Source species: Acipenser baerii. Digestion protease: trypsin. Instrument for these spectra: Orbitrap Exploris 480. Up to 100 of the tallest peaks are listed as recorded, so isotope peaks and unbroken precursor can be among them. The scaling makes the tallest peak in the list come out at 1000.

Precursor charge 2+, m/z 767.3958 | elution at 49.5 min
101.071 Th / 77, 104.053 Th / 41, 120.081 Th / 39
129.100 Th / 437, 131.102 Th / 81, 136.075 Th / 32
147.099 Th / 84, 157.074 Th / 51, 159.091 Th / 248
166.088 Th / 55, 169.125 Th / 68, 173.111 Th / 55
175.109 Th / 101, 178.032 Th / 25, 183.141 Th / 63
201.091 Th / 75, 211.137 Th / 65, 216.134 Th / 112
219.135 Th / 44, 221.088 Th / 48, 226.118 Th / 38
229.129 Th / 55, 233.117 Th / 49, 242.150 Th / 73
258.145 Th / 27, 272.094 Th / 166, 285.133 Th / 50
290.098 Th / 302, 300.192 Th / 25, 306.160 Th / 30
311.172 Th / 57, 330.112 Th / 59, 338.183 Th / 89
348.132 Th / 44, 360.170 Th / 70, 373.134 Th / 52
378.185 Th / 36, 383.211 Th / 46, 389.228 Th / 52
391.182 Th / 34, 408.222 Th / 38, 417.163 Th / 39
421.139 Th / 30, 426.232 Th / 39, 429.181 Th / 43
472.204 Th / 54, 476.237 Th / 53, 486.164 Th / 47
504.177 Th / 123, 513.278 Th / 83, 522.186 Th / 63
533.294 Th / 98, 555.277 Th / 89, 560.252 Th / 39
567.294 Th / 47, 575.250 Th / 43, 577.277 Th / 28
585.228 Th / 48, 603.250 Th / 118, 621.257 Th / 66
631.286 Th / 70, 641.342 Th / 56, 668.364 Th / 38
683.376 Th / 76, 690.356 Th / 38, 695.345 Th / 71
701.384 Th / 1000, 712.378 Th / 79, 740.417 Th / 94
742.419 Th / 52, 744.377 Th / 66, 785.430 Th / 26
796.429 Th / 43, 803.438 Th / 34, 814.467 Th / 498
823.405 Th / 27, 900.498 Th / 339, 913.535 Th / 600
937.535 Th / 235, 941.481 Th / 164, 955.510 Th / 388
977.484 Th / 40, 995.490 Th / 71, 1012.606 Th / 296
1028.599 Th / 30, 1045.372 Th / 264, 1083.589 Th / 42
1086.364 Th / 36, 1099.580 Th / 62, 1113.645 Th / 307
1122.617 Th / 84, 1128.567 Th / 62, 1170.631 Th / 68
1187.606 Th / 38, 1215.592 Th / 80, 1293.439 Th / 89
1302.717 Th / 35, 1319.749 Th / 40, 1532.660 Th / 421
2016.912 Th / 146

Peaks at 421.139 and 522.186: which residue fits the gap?
A gap of 101.047 fits threonine (T), residue mass 101.048.

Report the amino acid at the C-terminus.
K (lysine).

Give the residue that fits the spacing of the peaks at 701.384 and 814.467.
The two peaks differ by 113.083; this matches leucine or isoleucine (L/I), residue mass 113.084.

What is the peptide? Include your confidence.
- SSN[Deamidated]MTVVLPAGSLEK [98%]

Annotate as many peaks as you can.
mz,ion
701.384,y7
913.535,y9
814.467,y8
1113.645,y11
290.098,b3
1012.606,y10
504.177,b5-H2O
603.250,b6-H2O
533.294,y5
555.277,internal PAGSLE
683.376,y7-H2O
621.257,b6
522.186,b5
104.053,M immonium
426.232,internal PAGSL
226.118,internal PAG
421.139,b4
258.145,y2-H2O
300.192,internal TVV

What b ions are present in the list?
b3, b4, b5 and b6.

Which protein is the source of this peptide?
Zona pellucida sperm-binding protein 1/4 Ig-like domain-containing protein (EOD39_20657, A0A444UUY6, Acipenser ruthenus), residues 641 to 655; the same sequence is also encoded elsewhere (other genes: 2).